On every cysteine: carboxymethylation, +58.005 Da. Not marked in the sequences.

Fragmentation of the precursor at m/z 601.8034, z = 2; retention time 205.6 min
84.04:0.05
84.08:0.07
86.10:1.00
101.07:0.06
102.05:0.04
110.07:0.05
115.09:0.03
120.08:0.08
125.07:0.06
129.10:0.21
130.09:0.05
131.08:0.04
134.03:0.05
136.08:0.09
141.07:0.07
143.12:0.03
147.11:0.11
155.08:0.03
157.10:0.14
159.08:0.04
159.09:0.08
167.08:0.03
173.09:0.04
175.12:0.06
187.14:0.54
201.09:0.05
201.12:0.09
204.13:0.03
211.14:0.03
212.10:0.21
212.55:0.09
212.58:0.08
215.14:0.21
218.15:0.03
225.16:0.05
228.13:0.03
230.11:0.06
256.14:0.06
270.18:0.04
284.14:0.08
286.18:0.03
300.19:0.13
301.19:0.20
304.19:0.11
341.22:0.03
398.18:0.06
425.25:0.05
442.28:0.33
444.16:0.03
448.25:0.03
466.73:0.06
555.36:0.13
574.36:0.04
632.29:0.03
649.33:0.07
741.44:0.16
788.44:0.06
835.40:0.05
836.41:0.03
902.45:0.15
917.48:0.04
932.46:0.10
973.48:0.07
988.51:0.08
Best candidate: GTAACWLPLGR
Confidence: high
Also possible: none
Mods: only the fixed ones; Chemical formula: C53H83N15O15S; Calculated mass: 1201.5914 Da; Mass error: +0.7 ppm; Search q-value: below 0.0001; Protein match: Unc-13 homolog A (UNC13A, A0A8I3WWH1); Position in protein: 1665-1675; Organism: Callithrix jacchus; Precursor neutral mass: 1201.592 Da; Residues the ladder does not order: G1-T2, P8-G10
Fragment ions: {"86.10": "imm(L/I)", "131.08": "a2", "141.07": "b2-18", "159.08": "b2", "159.09": "imm(W)", "175.12": "y1", "212.10": "b3-18", "230.11": "b3", "425.25": "y4-17", "442.28": "y4", "444.16": "b5-18", "555.36": "y5", "741.44": "y6", "902.45": "y7", "973.48": "y8"}

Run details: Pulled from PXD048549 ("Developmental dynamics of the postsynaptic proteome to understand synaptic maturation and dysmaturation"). The study's record names Callithrix jacchus and Mus musculus. Sample conditions: health: normal; time: adult; extract: postsynaptic density fraction. Proteins were subjected to digestion with trypsin. Recorded with HCD fragmentation (instrument: Q Exactive HF-X).